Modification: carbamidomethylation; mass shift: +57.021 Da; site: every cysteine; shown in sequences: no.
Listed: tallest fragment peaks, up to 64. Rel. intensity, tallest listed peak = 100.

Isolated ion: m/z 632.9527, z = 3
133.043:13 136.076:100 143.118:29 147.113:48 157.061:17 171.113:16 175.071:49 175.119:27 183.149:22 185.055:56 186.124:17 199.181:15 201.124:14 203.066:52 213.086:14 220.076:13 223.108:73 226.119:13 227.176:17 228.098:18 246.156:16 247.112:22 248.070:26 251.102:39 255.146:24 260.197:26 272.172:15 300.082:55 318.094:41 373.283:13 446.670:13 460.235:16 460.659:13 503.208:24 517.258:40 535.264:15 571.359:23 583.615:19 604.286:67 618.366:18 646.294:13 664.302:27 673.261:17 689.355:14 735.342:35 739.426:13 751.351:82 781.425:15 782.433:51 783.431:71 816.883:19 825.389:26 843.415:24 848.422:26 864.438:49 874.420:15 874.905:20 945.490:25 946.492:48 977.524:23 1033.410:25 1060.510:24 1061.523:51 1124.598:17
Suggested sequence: SCESGDHFIIFSGGMPR
Reliability: almost certain
Next best: -
Modified residues: only the fixed ones
Mass error: +3.6 ppm
Explained intensity: 26%
Bonds covered: 10 of 16
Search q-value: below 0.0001
Protein match: Lethal(2) giant larvae protein homolog 1 (Llgl1, Q80Y17)
Location: 297-313
Order not fixed by the main ion series: S1-C2, E3-H7, G14-M15
Peak labels: {"133.043": "immonium C(cam)", "175.119": "y(1)", "220.076": "a(2)", "248.070": "b(2)", "255.146": "y(2)-NH3", "272.172": "y(2)", "460.235": "y(4)", "460.659": "b(8)²⁺", "517.258": "y(5)", "604.286": "y(6)", "751.351": "y(7)", "816.883": "y(15)-NH3²⁺", "825.389": "y(15)²⁺", "864.438": "y(8)", "977.524": "y(9)", "1033.410": "b(9)", "1124.598": "y(10)"}

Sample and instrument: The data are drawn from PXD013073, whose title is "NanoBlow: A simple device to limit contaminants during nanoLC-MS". Taxon: Mus musculus. Whole mouse brain lysed in SDC, reduced/alkylated, trypsin digested, HLB-SPE cleanup; Easy-nLC 1000 with 7 cm C18-AQ column, 12 or 120 min gradients, Q Exactive positive mode, top-15 DDA HCD. Recorded for this sample: material: brain tryptic digest; dose: 100 ng peptide injected. Proteolysis: trypsin. These are HCD spectra acquired on Q Exactive.